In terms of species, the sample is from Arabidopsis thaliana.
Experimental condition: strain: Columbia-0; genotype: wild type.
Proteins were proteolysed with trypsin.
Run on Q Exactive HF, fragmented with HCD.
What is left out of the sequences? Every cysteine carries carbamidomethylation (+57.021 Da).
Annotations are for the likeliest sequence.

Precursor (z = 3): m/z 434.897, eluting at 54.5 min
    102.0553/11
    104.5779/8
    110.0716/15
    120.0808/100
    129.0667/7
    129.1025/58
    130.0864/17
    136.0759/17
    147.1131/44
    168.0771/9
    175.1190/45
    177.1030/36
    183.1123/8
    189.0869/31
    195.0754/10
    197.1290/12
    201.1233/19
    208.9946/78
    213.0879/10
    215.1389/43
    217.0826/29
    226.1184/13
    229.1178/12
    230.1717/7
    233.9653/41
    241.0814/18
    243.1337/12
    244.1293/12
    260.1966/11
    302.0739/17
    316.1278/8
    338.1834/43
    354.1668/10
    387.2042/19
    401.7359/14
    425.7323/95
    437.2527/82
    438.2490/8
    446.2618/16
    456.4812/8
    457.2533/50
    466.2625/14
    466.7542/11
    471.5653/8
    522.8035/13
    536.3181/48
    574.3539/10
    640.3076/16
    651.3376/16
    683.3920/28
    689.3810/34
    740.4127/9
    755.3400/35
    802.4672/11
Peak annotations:
* 147.1131 = y1 +K
* 260.1966 = y2 +L
* 446.2618 = y4 +DA
* 574.3539 = y5 +K
* 689.3810 = y6 +D
* 802.4672 = y7 +I
* 401.7359 = y7++
* 466.2625 = y8++ +E
* 522.8035 = y9++ +I
* 129.1025 = y1-H2O
* 130.0864 = y1-NH3
* 457.2533 = y8-H2O++
* 241.0814 = b2-H2O
* 354.1668 = b3-H2O
* 102.0553 = a1
Proposed peptides:
- EEIEIDKDALK (0.99)
PTMs: none | Formula: C56H95N13O22 | Share of listed intensity explained: 24% | Measured neutral mass: 1301.669 Da | Residues whose order the peaks leave open: D8-A9